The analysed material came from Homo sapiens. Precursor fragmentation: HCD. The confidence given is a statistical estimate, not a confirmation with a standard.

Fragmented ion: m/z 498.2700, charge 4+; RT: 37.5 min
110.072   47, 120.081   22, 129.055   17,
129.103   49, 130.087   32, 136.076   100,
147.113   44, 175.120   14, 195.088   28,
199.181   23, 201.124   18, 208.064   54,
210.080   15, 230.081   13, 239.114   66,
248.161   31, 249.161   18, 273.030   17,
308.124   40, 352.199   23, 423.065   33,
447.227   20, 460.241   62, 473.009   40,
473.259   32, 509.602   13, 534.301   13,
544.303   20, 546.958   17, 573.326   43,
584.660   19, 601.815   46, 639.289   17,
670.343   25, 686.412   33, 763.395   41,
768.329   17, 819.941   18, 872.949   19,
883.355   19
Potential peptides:
#1 THILSVHDSARPMLEGVK, 90%
Modifications: none
Elemental formula: C86H144N26O26S
Theoretical neutral mass: 1989.0466 Da
Mass error: +2.2 ppm
Bonds covered: 9 of 17
Organism: Homo sapiens
Residues whose order the peaks leave open: S5-V6, S9-G16
Annotated peaks:
mz,ion
110.072,Imm-H
129.103,y1-H2O
130.087,y1-NH3
147.113,y1
239.114,b2
352.199,b3
447.227,y12(3+)
473.009,y17(4+)
473.259,y17(4+) isotope
534.301,b5-H2O
544.303,y10(2+)
546.958,y15(3+)
584.660,y16(3+)
601.815,y11(2+)
670.343,y12(2+)
763.395,y14(2+)
819.941,y15(2+)
872.949,b16(2+)